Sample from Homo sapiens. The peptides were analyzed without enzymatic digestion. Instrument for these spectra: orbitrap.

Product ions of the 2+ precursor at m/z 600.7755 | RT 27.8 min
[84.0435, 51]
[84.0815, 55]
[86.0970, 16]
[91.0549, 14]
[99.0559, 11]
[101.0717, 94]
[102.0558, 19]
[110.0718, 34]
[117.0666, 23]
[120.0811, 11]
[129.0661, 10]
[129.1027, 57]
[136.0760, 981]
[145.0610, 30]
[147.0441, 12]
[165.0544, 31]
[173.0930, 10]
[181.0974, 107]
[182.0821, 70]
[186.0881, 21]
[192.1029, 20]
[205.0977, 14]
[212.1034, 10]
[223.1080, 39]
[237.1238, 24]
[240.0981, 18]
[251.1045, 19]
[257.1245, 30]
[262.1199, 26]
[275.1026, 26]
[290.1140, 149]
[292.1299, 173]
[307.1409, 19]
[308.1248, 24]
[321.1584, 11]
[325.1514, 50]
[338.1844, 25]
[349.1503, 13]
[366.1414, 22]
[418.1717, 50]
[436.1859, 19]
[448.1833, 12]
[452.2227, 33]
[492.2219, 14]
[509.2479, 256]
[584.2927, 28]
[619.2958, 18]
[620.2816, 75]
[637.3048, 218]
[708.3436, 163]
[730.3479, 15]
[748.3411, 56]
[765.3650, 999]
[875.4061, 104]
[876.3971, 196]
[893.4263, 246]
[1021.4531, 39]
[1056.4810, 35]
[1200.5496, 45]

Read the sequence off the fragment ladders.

Precursor (2+) at m/z 600.7755: neutral mass 1199.536 Da.

Here is the y series, read from the C-terminus and starting from water plus a proton (19.018):
y1 182.0821: +163.0643 = Y
y2 338.1844: +156.1023 = R
y3 452.2227: +114.0383 = N
y4 509.2479: +57.0252 = G
y5 637.3048: +128.0569 = Q
y6 708.3436: +71.0388 = A
y7 765.3650: +57.0214 = G
y8 893.4263: +128.0613 = Q
y9 1056.4810: +163.0547 = Y
Gap between the last y ion and the whole peptide (MH+): 144.06 = tentatively G + S, order unknown

In the b series, reading runs from the N-terminus and begins at a proton (1.007):
b2 145.0610: +144.0537 = tentatively G + S, order unknown
b3 308.1248: +163.0638 = Y
b4 436.1859: +128.0611 = Q

Reading, N- to C-terminus: [gap 144.0537]YQGAQGNRY (unresolved stretches are given as masses).

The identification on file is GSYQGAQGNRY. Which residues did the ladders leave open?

144.0537: GS, 144.053 by calculation
Whole peptide: calculated 1199.532 Da, measured 1199.536.

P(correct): 0.99
Labelled peaks: 84.0435 -> Imm-Q-NH3, 101.0717 -> Imm-Q, 117.0666 -> a2, 129.0661 -> internal GA, 136.0760 -> Imm-Y, 145.0610 -> b2, 182.0821 -> y1, 186.0881 -> internal QG, 223.1080 -> internal SY-CO, 251.1045 -> internal SY, 257.1245 -> internal QGA, 290.1140 -> b3-H2O, 292.1299 -> internal YQ, 308.1248 -> b3, 321.1584 -> y2-NH3, 338.1844 -> y2, 349.1503 -> internal YQG, 418.1717 -> b4-H2O, 436.1859 -> b4, 452.2227 -> y3, 492.2219 -> y4-NH3, 509.2479 -> y4, 620.2816 -> y5-NH3, 637.3048 -> y5, 708.3436 -> y6, 748.3411 -> y7-NH3, 765.3650 -> y7, 876.3971 -> y8-NH3, 893.4263 -> y8, 1056.4810 -> y9, 1200.5496 -> precursor